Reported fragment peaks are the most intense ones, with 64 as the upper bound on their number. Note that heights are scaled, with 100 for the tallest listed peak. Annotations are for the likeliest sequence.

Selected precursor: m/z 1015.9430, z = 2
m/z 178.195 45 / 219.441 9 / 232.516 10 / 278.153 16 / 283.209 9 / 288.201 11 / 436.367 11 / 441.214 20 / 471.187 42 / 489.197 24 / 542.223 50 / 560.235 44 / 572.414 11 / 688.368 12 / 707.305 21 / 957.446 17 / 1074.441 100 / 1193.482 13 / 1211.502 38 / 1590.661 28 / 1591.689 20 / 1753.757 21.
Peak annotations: {"y2": 278.153, "y3": 441.214, "y8": 1074.441, "y9": 1211.502, "b4": 489.197, "b5": 560.235, "b6": 707.305, "b8": 957.446, "b13": 1590.661, "b14": 1753.757, "y9-H2O": 1193.482, "b4-H2O": 471.187, "b5-H2O": 542.223}
Potential peptides:
* (pyro)-EEFTAFLHPEEYDYMK | tentative

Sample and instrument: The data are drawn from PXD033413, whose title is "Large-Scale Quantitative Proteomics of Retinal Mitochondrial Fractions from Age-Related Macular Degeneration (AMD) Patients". Source species: Homo sapiens. Sample details: material: retinal pigment epithelium, organelle-enriched fraction; clinical group: no AMD (Minnesota Grading System stage 1). The proteins underwent trypsin digestion. For these measurements the instrument was Orbitrap Fusion Lumos.